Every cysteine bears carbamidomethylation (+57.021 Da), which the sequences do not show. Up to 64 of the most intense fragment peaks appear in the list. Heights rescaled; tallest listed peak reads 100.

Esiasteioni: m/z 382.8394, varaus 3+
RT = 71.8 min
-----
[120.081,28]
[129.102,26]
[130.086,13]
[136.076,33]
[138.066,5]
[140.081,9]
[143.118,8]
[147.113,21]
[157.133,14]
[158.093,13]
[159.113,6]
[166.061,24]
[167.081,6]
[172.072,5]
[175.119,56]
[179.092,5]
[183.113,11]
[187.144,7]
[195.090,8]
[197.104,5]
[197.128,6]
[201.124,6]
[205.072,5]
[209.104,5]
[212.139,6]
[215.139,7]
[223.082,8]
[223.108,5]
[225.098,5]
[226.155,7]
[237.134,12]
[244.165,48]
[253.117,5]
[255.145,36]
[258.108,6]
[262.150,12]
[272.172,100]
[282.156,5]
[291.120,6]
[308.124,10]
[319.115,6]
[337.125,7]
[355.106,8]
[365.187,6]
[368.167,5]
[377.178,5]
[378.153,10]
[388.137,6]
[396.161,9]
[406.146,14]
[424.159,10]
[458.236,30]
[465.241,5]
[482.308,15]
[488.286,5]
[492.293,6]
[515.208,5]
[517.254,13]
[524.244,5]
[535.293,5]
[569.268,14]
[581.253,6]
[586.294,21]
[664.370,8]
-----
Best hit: [+27.9949]-HGNSHQGEPR (highly likely, 90%)
Modifications: formylation on the N-terminus | Formula: C45H67N19O17 | Theoretical neutral mass: 1145.4962 Da | Precursor error: +0.1 ppm | Explained intensity: 46% | Protein: Keratin, type I cytoskeletal 10 (KRT10, P13645) | Position in protein: 185-194 | Taxon: Homo sapiens | Neutral mass: 1145.496 Da | Order not fixed by the main ion series: G7-E8
Peaks accounted for: 175.119 (y_1); 272.172 (y_2); 458.236 (y_4); 586.294 (y_5); 166.061 (b_1); 223.082 (b_2); 337.125 (b_3); 424.159 (b_4); 158.093 (y_1-NH3); 255.145 (y_2-NH3); 569.268 (y_5-NH3); 205.072 (b_2-H2O); 319.115 (b_3-H2O); 406.146 (b_4-H2O); 138.066 (a_1); 195.090 (a_2); 396.161 (a_4); 172.072 (internal GN); 197.104 (internal SH-CO); 225.098 (internal SH)

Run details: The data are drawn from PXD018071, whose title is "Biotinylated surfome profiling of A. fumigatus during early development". Sample species: Aspergillus fumigatus CEA10. Conditions of this sample: strain: CEA10; extract: SDS buffer extract. Digested with trypsin. MS/MS acquired on Q Exactive HF.